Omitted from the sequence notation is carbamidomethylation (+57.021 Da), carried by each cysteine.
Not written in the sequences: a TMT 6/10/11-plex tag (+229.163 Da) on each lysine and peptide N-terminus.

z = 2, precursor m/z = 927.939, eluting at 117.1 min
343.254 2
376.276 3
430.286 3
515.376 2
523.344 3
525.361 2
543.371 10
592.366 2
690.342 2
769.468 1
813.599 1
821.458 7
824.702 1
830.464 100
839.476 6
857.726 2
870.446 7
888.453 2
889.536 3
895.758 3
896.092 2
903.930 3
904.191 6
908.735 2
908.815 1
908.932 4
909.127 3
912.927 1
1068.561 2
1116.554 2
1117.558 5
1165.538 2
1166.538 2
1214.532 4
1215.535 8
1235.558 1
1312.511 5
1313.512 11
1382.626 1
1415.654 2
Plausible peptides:
* ISIPES[+79.9663]NDS[+79.9663]FK (prob. 99%)
Modified residues: phosphorylation on S6 and phosphorylation on S9
Elemental formula: C70[13C]8H127N15[15N]2O30P2
Matched intensity: 19%
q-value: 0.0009
Measured neutral mass: 1853.863 Da
Order taken from the database: P4-E5, S6-D8
Ions assigned: 376.276 y(1), 523.344 y(2), 690.342 y(3), 1312.511 y(8), 343.254 b(1), 430.286 b(2), 543.371 b(3), 769.468 b(5), 1165.538 b(8), 592.366 y(3)-H3PO4, 1214.532 y(8)-H3PO4, 525.361 b(3)-H2O, 515.376 a(3), 1166.538 b(8)+i

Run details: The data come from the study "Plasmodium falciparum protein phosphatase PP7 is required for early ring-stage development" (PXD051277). Organism of origin: Plasmodium falciparum 3D7. Experimental condition: strain: 3D7 DiCre PP7-HA:loxP; material: schizonts (saponin-lysed parasite pellet); medium: RPMI 1640 with Albumax II in human erythrocytes; extract: SMOAC phosphopeptide enrichment, basic reversed-phase fractionation; tmt channels: vehicle (DMSO) vs rapamycin-induced PP7 disruption, 5 each; fraction: fraction 4. Protein cleavage by trypsin. The instrument was Orbitrap Eclipse, and the fragmentation method was CID.